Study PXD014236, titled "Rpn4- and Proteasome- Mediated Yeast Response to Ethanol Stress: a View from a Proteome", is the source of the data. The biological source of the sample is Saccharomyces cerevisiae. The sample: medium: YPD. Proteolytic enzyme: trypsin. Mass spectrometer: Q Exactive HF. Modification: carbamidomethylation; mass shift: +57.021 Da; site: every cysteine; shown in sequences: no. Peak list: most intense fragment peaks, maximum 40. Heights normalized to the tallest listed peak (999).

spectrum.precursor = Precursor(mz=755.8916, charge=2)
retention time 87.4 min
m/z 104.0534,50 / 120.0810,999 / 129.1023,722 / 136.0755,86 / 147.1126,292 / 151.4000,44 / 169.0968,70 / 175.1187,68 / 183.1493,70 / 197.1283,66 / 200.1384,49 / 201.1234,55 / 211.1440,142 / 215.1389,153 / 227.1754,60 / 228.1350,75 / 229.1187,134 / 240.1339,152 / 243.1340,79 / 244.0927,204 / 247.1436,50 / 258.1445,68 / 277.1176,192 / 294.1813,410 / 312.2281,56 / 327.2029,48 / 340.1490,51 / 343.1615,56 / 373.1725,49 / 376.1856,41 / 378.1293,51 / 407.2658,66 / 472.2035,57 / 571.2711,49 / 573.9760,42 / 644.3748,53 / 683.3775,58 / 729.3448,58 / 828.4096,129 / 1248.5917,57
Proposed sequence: KEDIDQVFELFK
Confidence in the match: 99%
PTMs: none; Elemental formula: C70H107N15O22; Theoretical neutral mass: 1509.7715 Da; Share of listed intensity explained: 80%; Backbone bonds with an ion: 7 of 11; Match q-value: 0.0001; Protein's organism: Saccharomyces cerevisiae; Observed mass: 1509.769 Da; Order not shown by the fragments: K1-E2, I4-Q6, F8-E9
Matched peaks: imm. F = 120.0810 | y1-H2O = 129.1023 | y1 = 147.1126 | internal QV-CO = 200.1384 | internal DI-CO = 201.1234 | internal EL-CO = 215.1389 | internal QV = 228.1350 | internal DI = 229.1187 | b2-H2O = 240.1339 | internal EL = 243.1340 | internal DQ = 244.0927 | internal VF = 247.1436 | b2 = 258.1445 | internal FE = 277.1176 | y2 = 294.1813 | internal DQV = 343.1615 | b3 = 373.1725 | internal VFE = 376.1856 | y3 = 407.2658 | internal DIDQ = 472.2035 | y5 = 683.3775 | b6 = 729.3448 | b7 = 828.4096